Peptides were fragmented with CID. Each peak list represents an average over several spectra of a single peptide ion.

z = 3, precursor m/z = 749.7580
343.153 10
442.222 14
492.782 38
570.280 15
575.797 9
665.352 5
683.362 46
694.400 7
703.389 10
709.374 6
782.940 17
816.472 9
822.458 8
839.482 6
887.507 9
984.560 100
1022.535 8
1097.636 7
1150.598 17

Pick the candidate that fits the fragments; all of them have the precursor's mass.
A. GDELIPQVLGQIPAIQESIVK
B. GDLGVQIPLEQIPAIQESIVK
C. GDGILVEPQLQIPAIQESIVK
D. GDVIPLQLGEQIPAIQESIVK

Answer: B

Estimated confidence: 0.99
Matched peaks: y6 (703.389); y7 (816.472); y8 (887.507); y9 (984.560); y9 2+ (492.782); y10 (1097.636); y14 2+ (782.940); y15 2+ (839.482); b4 (343.153); b5 (442.222); b6 (570.280); b7 (683.362); b10 (1022.535); b11 (1150.598); b7-H2O (665.352)